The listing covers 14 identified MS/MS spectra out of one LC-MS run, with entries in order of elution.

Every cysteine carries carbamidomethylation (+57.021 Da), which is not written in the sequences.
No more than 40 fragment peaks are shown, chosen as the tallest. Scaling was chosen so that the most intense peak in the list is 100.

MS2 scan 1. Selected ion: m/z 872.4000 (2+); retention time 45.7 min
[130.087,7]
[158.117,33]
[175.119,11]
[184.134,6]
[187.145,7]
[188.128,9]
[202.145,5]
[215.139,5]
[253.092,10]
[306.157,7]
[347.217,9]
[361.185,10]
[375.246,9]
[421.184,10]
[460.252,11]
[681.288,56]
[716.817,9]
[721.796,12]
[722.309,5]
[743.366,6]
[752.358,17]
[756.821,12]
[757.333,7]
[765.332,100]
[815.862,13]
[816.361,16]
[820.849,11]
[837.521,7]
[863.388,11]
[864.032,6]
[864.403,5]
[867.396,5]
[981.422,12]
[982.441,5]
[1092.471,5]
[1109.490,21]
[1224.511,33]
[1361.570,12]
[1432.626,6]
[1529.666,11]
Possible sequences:
* ITPAHDQNDYEVGQ[Deamidated]R (prob. 0.99)
Interpreted peaks: y1 (175.119); a2 (187.145); b2 (215.139); internal-HD (253.092); internal-PAH (306.157); y3 (361.185); internal-PAHD (421.184); y4 (460.252); y11^2 (681.288); y12^2 (716.817); y6 (752.358); y13-NH3^2 (756.821); y13^2 (765.332); y14^2 (815.862); y14^2 M+1 (816.361); p-H2O^2 (863.388); y7 (867.396); y8 (981.422); y9-NH3 (1092.471); y9 (1109.490); y10 (1224.511); y11 (1361.570); y12 (1432.626); y13 (1529.666)

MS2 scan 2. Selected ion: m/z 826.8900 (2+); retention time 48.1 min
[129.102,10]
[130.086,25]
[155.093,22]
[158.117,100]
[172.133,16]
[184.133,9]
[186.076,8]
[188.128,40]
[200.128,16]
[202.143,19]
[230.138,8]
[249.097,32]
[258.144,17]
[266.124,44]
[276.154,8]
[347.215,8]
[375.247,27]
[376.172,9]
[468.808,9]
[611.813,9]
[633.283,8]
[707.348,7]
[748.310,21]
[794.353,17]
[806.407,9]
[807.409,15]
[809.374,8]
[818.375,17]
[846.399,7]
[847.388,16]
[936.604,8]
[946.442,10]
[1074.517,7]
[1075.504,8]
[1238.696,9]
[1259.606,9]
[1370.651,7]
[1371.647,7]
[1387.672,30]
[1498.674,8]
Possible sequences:
* HQQALEVVN[Deamidated]NNEEK (prob. 0.90)
Interpreted peaks: y1-H2O (129.102); y1-NH3 (130.086); b2-NH3 (249.097); y2-H2O (258.144); b2 (266.124); y2 (276.154); b3-H2O (376.172); y5 (633.283); b6 (707.348); y6 (748.310); b7 (806.407); p-NH3^2 (818.375); y7 (847.388); y8 (946.442); y9 (1075.504); y11 (1259.606); y12-NH3 (1370.651); y12-NH3 M+1 (1371.647); y12 (1387.672); y13-NH3 (1498.674)

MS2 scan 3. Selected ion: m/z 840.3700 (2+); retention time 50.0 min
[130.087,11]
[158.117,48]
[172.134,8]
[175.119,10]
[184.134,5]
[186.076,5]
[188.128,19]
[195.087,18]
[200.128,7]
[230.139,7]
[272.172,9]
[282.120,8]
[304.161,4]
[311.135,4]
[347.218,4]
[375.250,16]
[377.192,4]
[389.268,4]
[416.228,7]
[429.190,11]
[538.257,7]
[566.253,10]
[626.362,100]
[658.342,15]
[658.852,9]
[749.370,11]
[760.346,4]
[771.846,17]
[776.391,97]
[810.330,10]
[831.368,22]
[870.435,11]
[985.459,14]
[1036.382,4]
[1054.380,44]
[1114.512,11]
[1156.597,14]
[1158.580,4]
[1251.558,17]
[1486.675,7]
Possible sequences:
* HGSFHEDEDPIGSPR (prob. 0.99)
Interpreted peaks: y1 (175.119); b2 (195.087); y2 (272.172); b3 (282.120); y4 (416.228); b4 (429.190); a5 (538.257); b5 (566.253); y6 (626.362); y14^2 (771.846); b7 (810.330); p-H2O^2 (831.368); y8 (870.435); y9 (985.459); b9-H2O (1036.382); b9 (1054.380); y10 (1114.512); y11 (1251.558)

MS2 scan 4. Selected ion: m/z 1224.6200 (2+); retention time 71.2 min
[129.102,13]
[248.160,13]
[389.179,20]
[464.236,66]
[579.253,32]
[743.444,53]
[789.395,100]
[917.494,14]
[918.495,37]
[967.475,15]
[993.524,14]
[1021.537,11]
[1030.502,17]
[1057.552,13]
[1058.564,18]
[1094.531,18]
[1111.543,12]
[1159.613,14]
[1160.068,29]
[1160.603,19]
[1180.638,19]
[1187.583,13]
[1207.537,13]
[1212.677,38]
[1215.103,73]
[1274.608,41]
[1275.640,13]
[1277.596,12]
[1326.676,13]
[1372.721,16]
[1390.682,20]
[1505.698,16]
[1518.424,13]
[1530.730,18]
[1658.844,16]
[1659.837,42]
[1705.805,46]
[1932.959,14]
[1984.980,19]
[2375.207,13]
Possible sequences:
* KPYQLIAQDNETEKPIDSETK with an M+1 precursor (prob. 0.90)
Interpreted peaks: y1-H2O (129.102); y2 (248.160); internal-PYQ (389.179); y4 (464.236); y5 (579.253); b6 (743.444); y7 (789.395); y8 (917.494); y8 M+1 (918.495); b9 (1057.552); b9 M+1 (1058.564); y19^2 (1111.543); y20^2 (1160.068); p-H2O^2 (1215.103); y12 (1390.682); y13 (1505.698); b13 (1530.730); b14 (1658.844); b14 M+1 (1659.837)

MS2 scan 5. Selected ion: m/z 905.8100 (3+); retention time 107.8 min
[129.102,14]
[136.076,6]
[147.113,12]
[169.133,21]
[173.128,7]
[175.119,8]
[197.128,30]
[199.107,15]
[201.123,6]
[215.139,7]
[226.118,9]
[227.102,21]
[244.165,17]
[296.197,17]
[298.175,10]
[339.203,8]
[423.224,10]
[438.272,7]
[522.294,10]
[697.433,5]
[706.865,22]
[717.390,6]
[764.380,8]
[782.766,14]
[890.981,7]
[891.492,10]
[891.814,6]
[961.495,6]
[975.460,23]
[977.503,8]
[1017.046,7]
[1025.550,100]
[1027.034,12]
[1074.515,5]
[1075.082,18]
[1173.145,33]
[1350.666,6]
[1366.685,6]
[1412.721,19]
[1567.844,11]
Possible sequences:
* [Carbamyl]-TPEPVVPTAPELRPSTSTDRPVTPK (prob. 0.90)
Interpreted peaks: y1-H2O (129.102); y1 (147.113); y2 (244.165); internal-PVV (296.197); internal-VPT (298.175); internal-PEPV (423.224); internal-PEPVV (522.294); y6 (697.433); y16^2 (890.981); y19^2 (1025.550); y20^2 (1075.082); y22^2 (1173.145)

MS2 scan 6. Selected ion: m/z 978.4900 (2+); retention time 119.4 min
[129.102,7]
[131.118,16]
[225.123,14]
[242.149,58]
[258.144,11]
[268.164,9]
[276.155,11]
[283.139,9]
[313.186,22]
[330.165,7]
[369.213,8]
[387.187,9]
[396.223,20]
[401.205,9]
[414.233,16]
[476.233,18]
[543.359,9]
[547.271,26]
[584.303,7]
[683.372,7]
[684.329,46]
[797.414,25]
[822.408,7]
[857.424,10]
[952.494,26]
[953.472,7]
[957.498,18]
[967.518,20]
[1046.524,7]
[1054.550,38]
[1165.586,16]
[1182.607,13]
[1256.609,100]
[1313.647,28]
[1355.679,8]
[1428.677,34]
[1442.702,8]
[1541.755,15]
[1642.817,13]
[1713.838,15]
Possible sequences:
* LQATLDMQSGIIHAAEEK with an M+1 precursor (prob. 0.90)
Interpreted peaks: y1-H2O (129.102); b2-NH3 (225.123); b2 (242.149); y2-H2O (258.144); y2 (276.155); b3 (313.186); internal-TLD (330.165); y3-H2O (387.187); b4-H2O (396.223); internal-ATLD (401.205); b4 (414.233); y4 (476.233); y5 (547.271); y6 (684.329); y7 (797.414); y16^2 (857.424); y9 (967.518); y10 (1054.550); y11-NH3 (1165.586); y11 (1182.607); y12 (1313.647); y13 (1428.677); y14 (1541.755); y15 (1642.817); y16 (1713.838)

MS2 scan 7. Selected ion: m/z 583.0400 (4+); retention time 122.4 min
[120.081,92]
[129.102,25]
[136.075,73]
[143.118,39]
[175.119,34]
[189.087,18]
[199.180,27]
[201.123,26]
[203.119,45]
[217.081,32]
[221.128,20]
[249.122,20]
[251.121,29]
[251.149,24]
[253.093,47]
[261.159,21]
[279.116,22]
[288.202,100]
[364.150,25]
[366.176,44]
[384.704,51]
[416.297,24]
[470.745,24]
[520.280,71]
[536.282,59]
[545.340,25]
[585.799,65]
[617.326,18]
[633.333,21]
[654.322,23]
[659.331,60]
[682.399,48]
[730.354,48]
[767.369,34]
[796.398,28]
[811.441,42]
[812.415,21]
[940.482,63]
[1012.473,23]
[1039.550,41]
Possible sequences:
* GIIHDPYSEFMVEEHELRK (prob. 0.90)
Interpreted peaks: F immonium (120.081); y1-H2O (129.102); Y immonium (136.075); a2 (143.118); internal-SE-CO (189.087); internal-SE (217.081); internal-FM-CO (251.121); internal-IH (251.149); internal-HD (253.093); internal-FM (279.116); internal-SEF (364.150); internal-IHD (366.176); y3 (416.297); y7^2 (470.745); y8^2 (520.280); b5 (536.282); y4 (545.340); y9^2 (585.799); b6 (633.333); y10^2 (659.331); y5 (682.399); y12^2 (767.369); b7 (796.398); y6 (811.441); y7 (940.482); b9 (1012.473); y8 (1039.550)

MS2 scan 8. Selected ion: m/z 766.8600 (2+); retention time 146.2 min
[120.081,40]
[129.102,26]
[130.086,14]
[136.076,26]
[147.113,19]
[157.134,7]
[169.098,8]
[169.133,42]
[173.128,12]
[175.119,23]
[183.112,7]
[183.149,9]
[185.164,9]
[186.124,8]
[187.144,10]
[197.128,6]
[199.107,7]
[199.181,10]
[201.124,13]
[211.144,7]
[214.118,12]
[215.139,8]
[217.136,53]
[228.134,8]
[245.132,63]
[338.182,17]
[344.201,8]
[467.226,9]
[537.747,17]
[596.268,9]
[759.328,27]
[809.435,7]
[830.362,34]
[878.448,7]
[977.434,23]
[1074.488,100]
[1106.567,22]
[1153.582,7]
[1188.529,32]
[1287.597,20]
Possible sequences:
* LMVNPFAYEEYR with an M+1 precursor (prob. 0.90)
Interpreted peaks: F immonium (120.081); Y immonium (136.076); y1 (175.119); internal-VN-CO (186.124); internal-VN (214.118); a2 (217.136); b2 (245.132); y2 (338.182); b3 (344.201); y3 (467.226); y8^2 (537.747); y4 (596.268); y5 (759.328); y6 (830.362); y7 (977.434); y8 (1074.488); y9 (1188.529); y10 (1287.597)

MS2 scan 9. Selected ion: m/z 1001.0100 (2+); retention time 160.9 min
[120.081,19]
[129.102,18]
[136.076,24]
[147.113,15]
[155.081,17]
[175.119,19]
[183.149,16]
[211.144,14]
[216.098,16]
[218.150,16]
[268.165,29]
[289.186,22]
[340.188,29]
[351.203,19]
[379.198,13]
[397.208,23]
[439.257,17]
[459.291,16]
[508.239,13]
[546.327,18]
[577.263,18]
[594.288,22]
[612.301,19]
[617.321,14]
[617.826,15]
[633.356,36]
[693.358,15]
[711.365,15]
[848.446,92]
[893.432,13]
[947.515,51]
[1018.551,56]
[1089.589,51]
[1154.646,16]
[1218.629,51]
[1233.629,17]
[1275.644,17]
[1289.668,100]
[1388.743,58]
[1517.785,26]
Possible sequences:
* SQGPLEVAEAAVSQSSGLAAK with an M+1 precursor (prob. 0.90)
Interpreted peaks: y1-H2O (129.102); y1 (147.113); internal-GP (155.081); internal-PL-CO (183.149); internal-PL (211.144); b2 (216.098); y2 (218.150); internal-GPL (268.165); y3 (289.186); internal-PLE (340.188); internal-GPLE (397.208); internal-PLEV (439.257); y5 (459.291); y6 (546.327); b6-H2O (594.288); b6 (612.301); y7 (633.356); b7-H2O (693.358); b7 (711.365); y9 (848.446); b9-H2O (893.432); y10 (947.515); y11 (1018.551); y12 (1089.589); y13 (1218.629); y14 (1289.668); y15 (1388.743); y16 (1517.785)

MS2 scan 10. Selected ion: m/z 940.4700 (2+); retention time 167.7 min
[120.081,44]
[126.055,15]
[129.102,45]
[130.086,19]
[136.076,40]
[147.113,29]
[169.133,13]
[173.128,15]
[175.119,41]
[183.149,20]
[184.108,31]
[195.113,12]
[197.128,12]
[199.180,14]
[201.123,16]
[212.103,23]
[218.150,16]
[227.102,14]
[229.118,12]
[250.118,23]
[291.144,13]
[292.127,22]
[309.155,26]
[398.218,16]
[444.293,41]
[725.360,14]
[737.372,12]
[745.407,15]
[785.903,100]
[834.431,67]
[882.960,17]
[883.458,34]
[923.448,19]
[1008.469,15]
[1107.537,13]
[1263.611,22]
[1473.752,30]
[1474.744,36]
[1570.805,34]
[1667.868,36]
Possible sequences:
* NPPPPINFQEWDGLVR with an M+1 precursor (prob. 0.90)
Interpreted peaks: F immonium (120.081); y1 (175.119); a2 (184.108); internal-PP (195.113); b2 (212.103); b3-H2O (291.144); b3-NH3 (292.127); b3 (309.155); y4 (444.293); y12^2 (737.372); y6 (745.407); y13^2 (785.903); y14^2 (834.431); y15^2 (882.960); y15^2 M+1 (883.458); y10 (1263.611); y12 (1473.752); y12 M+1 (1474.744); y13 (1570.805); y14 (1667.868)

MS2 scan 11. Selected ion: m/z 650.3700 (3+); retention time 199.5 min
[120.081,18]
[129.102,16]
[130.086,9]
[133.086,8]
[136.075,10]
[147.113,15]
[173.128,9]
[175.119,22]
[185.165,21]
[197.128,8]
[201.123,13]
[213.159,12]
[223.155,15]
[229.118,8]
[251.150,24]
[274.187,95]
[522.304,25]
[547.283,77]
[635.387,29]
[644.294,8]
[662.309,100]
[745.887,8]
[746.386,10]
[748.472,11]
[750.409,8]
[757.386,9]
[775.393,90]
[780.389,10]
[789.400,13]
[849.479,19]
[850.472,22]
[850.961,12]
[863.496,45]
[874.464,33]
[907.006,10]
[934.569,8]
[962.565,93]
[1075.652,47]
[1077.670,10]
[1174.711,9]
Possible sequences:
* ISAIHILDVLVLN[Deamidated]GTDVR (prob. 0.99)
Interpreted peaks: a2 (173.128); y1 (175.119); internal-VL-CO (185.165); b2 (201.123); internal-VL (213.159); internal-IH-CO (223.155); internal-LD (229.118); internal-IH (251.150); y2 (274.187); b5 (522.304); y5 (547.283); b6 (635.387); y6-H2O (644.294); y6 (662.309); b7 (748.472); y7-H2O (757.386); y7 (775.393); b8 (863.496); y8 (874.464); a9 (934.569); b9 (962.565); b10 (1075.652); b11 (1174.711)

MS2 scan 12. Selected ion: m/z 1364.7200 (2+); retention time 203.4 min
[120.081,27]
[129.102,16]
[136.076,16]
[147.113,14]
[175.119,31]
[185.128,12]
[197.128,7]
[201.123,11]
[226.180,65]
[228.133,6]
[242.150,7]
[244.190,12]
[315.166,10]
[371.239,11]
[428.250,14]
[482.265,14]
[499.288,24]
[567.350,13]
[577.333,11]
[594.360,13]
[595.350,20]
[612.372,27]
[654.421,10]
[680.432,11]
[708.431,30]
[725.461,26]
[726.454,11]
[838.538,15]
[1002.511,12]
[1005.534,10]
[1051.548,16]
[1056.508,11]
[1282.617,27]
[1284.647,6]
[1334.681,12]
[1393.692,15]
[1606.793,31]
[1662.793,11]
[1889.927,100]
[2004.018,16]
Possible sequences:
* ALSNILLLPWPNLPENEQQWPVR with an M+1 precursor (prob. 0.90)
Interpreted peaks: y1 (175.119); b2 (185.128); internal-PV (197.128); internal-LS (201.123); internal-NI (228.133); internal-LSN (315.166); y3 (371.239); internal-LSNI (428.250); b5-NH3 (482.265); b5 (499.288); b6-H2O (594.360); b6-NH3 (595.350); b6 (612.372); b7-NH3 (708.431); b7 (725.461); b8 (838.538); y10 (1282.617); y13 (1606.793); y15 (1889.927)

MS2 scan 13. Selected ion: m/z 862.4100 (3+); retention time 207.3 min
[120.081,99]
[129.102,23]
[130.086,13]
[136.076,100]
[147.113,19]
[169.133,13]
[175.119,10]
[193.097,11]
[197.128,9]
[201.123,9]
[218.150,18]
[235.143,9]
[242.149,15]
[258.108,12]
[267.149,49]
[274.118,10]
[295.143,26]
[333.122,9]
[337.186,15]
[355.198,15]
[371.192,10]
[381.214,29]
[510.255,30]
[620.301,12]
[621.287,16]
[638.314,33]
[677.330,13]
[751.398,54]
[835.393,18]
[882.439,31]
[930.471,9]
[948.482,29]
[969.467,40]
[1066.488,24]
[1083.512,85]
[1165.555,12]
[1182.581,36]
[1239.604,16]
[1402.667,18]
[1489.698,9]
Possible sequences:
* FFEGPVTGIFSGYVNSMLQEYAK with an M+1 precursor (prob. 0.90)
Interpreted peaks: F immonium (120.081); y1-H2O (129.102); y1-NH3 (130.086); Y immonium (136.076); y1 (147.113); internal-PV-CO (169.133); internal-PV (197.128); y2-NH3 (201.123); y2 (218.150); internal-LQ (242.149); internal-QE (258.108); a2 (267.149); b2 (295.143); internal-NSM (333.122); internal-GPVT (355.198); internal-LQE (371.192); y3 (381.214); y4 (510.255); y5-H2O (620.301); y5-NH3 (621.287); y5 (638.314); b6 (677.330); y6 (751.398); b8 (835.393); y7 (882.439); b9-H2O (930.471); b9 (948.482); y8 (969.467); y9-NH3 (1066.488); y9 (1083.512); y10-NH3 (1165.555); b11 (1182.581); b12 (1239.604); b13 (1402.667); y13 (1489.698)

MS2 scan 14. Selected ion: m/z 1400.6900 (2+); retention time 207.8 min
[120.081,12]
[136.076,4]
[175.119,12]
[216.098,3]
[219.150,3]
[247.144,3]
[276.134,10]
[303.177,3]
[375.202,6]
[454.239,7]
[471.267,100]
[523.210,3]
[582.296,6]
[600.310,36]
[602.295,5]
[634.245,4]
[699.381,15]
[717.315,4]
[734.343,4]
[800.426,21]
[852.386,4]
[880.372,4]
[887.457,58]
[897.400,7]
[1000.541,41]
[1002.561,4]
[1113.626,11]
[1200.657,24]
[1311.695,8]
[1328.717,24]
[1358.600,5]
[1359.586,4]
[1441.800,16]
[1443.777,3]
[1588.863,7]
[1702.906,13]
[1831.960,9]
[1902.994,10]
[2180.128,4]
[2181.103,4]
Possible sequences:
* VFQSSANYAENFIQSIISTVEPAQR with an M+1 precursor (prob. 0.90)
Interpreted peaks: F immonium (120.081); Y immonium (136.076); y1 (175.119); internal-QS (216.098); a2 (219.150); b2 (247.144); internal-FQ (276.134); y2 (303.177); b3 (375.202); y4-NH3 (454.239); y4 (471.267); y5-H2O (582.296); y5 (600.310); b6-H2O (602.295); y6 (699.381); b7-NH3 (717.315); b7 (734.343); y7 (800.426); y8 (887.457); y9 (1000.541); y10 (1113.626); y11 (1200.657); y12-NH3 (1311.695); y12 (1328.717); b12 (1358.600); y13 (1441.800); y14 (1588.863); y15 (1702.906); y16 (1831.960); y17 (1902.994)

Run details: The sample comes from Homo sapiens. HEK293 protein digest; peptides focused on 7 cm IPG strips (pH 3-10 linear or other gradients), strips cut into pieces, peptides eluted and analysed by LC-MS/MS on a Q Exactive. The sample: run type: fraction series; strain: HEK293; material: cells; dose: 250 µg peptide; fraction: 03. Digestion: trypsin. For these spectra the fragmentation method was HCD.